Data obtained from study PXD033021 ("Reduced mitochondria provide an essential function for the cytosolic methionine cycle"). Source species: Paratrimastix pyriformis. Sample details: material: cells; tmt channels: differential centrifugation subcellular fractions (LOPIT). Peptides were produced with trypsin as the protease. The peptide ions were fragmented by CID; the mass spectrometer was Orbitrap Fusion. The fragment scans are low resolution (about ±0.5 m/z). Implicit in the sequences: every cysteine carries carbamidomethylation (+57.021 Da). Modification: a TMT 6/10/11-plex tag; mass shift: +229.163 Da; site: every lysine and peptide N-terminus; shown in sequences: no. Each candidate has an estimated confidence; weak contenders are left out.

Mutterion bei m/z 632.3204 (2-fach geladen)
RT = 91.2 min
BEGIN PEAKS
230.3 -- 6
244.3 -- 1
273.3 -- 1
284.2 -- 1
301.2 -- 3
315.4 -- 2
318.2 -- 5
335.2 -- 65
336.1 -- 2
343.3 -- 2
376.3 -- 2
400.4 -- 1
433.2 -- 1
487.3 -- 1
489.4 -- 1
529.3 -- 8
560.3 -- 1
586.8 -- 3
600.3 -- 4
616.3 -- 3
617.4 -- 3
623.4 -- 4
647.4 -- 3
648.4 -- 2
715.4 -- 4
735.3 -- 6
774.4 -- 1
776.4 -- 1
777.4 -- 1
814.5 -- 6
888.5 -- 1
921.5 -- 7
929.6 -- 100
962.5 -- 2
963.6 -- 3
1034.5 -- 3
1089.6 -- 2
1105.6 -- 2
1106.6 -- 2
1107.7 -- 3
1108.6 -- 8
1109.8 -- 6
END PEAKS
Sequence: IGEWVDCR [0.99]
Calculated monoisotopic mass: 1262.6280 Da; Share of listed intensity explained: 74%; Bond coverage: 6 of 7; Protein's organism: Paratrimastix pyriformis; Measured neutral mass: 1262.626 Da
Interpreted peaks:
mz,ion
318.2,y2-NH3
335.2,y2
343.3,b1
529.3,b3
623.4,prec-H2O^2+
715.4,b4
735.3,y5
814.5,b5
921.5,y7
929.6,b6
1089.6,b7